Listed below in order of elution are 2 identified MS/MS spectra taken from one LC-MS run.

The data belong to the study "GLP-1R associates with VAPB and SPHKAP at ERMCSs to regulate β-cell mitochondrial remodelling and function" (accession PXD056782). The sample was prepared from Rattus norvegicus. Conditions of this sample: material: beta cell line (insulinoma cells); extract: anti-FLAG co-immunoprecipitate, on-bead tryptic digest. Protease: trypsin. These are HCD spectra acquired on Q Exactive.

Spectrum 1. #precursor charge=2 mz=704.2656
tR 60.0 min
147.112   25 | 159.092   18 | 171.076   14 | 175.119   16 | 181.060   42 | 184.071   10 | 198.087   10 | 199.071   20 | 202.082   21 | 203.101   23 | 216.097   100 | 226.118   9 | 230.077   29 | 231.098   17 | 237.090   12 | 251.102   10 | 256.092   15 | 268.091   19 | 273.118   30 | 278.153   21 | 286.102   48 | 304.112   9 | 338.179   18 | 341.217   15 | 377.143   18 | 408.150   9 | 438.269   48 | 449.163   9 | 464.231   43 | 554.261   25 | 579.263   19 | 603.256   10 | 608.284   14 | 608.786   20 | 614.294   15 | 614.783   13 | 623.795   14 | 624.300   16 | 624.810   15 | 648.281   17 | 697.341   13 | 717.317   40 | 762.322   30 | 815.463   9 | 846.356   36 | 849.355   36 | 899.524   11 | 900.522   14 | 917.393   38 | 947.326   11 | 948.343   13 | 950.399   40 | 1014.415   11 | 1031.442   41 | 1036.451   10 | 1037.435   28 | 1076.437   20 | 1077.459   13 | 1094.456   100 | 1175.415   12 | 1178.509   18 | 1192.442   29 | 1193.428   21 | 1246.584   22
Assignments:
147.112: y1
159.092: imm(W)
184.071: int(SN-H2O)
198.087: b2-H2O
199.071: b2-NH3
202.082: int(SN)
216.097: b2
256.092: b3-NH3
273.118: b3
278.153: y2
464.231: y3
579.263: y4
648.281: y5-H3PO4
762.322: y6-H3PO4
849.355: y7-H3PO4
947.326: y7
950.399: y8-H3PO4
1037.435: y9-H3PO4
1094.456: y10-H3PO4
1175.415: y10-NH3
1192.442: y10
Assignment: SQGSTSNS[+79.9663]DWMK
Confidence: 0.95
Formula: C53H83N16O25PS; Matched intensity: 43%

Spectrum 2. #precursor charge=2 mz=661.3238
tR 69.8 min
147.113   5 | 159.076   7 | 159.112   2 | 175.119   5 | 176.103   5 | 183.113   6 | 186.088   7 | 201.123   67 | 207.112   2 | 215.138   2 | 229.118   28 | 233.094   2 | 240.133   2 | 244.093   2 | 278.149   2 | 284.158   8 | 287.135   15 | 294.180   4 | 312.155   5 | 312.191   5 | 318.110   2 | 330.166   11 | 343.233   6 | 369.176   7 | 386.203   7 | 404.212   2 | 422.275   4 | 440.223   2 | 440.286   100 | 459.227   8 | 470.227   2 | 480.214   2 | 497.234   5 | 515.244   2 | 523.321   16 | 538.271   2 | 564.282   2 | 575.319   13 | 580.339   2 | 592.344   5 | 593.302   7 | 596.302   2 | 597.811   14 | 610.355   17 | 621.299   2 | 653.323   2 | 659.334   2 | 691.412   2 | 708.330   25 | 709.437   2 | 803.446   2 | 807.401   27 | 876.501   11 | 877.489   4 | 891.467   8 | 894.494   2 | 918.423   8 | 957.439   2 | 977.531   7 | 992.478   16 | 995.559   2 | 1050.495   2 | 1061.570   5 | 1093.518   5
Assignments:
147.113: y1
159.076: int(TG)
186.088: int(GQ)
201.123: a2
215.138: int(LT)
229.118: b2
287.135: int(TGQ)
294.180: int(PPV)
312.155: b3-H2O
330.166: b3
343.233: y3
369.176: b4-H2O
386.203: int(TGQV)
422.275: y4-H2O
440.286: y4
459.227: y8-H2O++
497.234: b5-H2O
515.244: b5
523.321: y5-H3PO4
596.302: b6-H2O
610.355: y6-H3PO4
621.299: y5
708.330: y6
807.401: y7
894.494: y9-H3PO4
918.423: y8-NH3
992.478: y9
1093.518: y10
Assignment: DLTGQVST[+79.9663]PPVK
Confidence: 0.99
Formula: C54H93N14O22P; Matched intensity: 74%